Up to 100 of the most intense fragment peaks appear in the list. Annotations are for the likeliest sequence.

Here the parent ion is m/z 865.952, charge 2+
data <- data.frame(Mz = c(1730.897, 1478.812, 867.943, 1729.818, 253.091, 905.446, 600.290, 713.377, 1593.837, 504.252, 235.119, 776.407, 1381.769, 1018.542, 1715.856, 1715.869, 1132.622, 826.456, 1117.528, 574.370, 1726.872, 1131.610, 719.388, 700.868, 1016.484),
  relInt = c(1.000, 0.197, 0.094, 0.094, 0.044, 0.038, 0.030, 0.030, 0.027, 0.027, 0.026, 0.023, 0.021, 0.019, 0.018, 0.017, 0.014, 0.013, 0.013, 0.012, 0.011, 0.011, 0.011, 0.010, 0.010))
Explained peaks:
719.388  y6
776.407  y7 +G
905.446  y8 +E
1018.542  y9 +I
1131.610  y10 +L
1381.769  y12 +HL
1478.812  y13 +P
1593.837  y14 +D
253.091  b2 +HD
600.290  b5 +PHL
713.377  b6 +L
826.456  b7 +I
1730.897  prec
574.370  internal-PHLLI
1132.622  y10 isotope
Assignment: HDPHLLIEGC[Carbamidomethyl]LIASR [0.99]
Elemental formula: C75H123N23O22S | Calculated mass: 1729.8934 Da | Bond coverage: 8 of 14 | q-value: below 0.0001 | Source protein: NADH-quinone oxidoreductase subunit F (nuoF, A0A0H3C9B9) | Location: 104-118 | Organism: Caulobacter vibrioides | Residues whose order the peaks leave open: H4-L5, C10-R15

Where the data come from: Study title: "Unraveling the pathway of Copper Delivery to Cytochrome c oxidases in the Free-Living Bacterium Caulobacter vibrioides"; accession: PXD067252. Material from Caulobacter vibrioides NA1000 was analysed. Conditions of this sample: strain: NA1000; material: whole cells. Protease: trypsin. Note that the instrument was timsTOF Pro.